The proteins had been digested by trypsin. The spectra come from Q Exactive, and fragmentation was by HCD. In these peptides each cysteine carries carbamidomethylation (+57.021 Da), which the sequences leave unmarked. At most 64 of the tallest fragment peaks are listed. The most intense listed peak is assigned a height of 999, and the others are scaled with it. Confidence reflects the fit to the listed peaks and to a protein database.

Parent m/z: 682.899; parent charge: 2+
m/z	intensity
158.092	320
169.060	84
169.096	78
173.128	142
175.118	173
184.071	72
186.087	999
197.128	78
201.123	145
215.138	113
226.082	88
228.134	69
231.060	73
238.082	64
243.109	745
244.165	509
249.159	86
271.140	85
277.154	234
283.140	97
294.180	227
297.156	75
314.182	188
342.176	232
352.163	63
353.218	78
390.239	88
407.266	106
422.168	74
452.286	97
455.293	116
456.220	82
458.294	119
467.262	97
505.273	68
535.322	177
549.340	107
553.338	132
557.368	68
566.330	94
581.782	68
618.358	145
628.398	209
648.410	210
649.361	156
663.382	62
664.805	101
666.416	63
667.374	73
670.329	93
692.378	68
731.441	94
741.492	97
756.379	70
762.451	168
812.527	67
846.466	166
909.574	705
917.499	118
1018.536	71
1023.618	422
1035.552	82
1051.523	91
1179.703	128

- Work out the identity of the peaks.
  158.092: a2
169.060: b2-NH3
169.096: int(PA)
173.128: int(VT-CO)
186.087: b2
197.128: int(TI-H2O)
201.123: int(VT)
215.138: int(TI)
226.082: b3-NH3
228.134: int(AGV)
243.109: b3
244.165: y2
271.140: int(GVN)
283.140: int(NPA)
314.182: a4
342.176: b4
353.218: int(PAIA)
452.286: int(PAIAV)
455.293: y9^2+
456.220: b5
458.294: y4
553.338: y11-NH3^2+
557.368: y5
628.398: y6
741.492: y7
812.527: y8
909.574: y9
1023.618: y10
1179.703: y12

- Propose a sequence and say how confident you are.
  NAGVNPAIAVTIPK - 0.99

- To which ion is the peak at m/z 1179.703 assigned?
  You are looking at y12 at m/z 1179.703, which corresponds to the last 12 residues (GVNPAIAVTIPK), charge 1+.

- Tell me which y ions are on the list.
  y2, y4, y5, y6, y7, y8, y9, y10 and y12.